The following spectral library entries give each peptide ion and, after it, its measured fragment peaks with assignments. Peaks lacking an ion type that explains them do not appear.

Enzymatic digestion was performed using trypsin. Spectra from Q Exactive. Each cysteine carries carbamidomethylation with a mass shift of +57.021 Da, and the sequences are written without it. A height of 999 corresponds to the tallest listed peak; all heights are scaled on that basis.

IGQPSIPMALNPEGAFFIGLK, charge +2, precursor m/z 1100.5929
1604.859 999 y(15); 1078.600 353 y(10); 299.173 224 b(3); 280.166 205 internal PSI-H2O; 596.345 145 b(6); 578.327 143 b(6)-H2O; 1192.651 139 y(11); 465.247 131 b(5)-H2O;
527.267 120 internal PMALN; 298.177 119 internal PSI; 185.092 105 internal PS; 802.932 95 y(15) 2+; 483.261 94 b(5); 1305.725 92 y(12); 317.220 91 y(3); 1376.758 87 y(13);
852.499 84 y(8); 579.322 39 b(6)-NH3; 568.346 38 a(6); 1902.029 37 y(18); 258.110 35 internal EGA; 724.441 34 y(6); 167.082 33 internal PS-H2O; 413.222 31 internal IPMA;
300.138 30 internal PMA; 577.374 28 y(5); 186.088 26 internal GQ; 430.306 26 y(4)
Match probability: 99%

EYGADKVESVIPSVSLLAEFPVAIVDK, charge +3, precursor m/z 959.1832
1191.593 999 b(11); 1088.603 721 y(10); 888.523 465 y(8); 741.452 453 y(7); 1017.567 409 y(9); 1201.686 391 y(11); 1078.510 339 b(10); 1173.582 255 b(11)-H2O;
361.209 213 y(3); 266.151 176 internal PSV-H2O; 545.332 137 y(5); 371.193 130 internal PSVS; 1401.804 128 y(13); 1060.501 119 b(10)-H2O; 474.295 115 y(4); 597.367 105 internal PSVSLL;
268.166 104 internal PVA; 772.392 97 b(15)-H2O 2+; 262.139 92 y(2); 284.162 88 internal PSV; 1684.958 85 y(16); 763.373 83 b(7); 381.252 78 internal PVAI; 1543.779 78 b(15)-H2O;
999.552 77 y(9)-H2O; 484.280 72 internal PSVSL; 403.166 69 b(4)-H2O; 979.435 65 b(9); 892.413 65 b(8); 480.321 58 internal PVAIV; 828.938 58 b(16)-H2O 2+; 539.762 56 b(10) 2+;
781.400 55 b(15) 2+; 1314.760 55 y(12); 1357.676 54 b(13)-H2O; 201.124 51 internal SL; 961.436 48 b(9)-H2O; 596.303 48 b(11) 2+
Match probability: 99%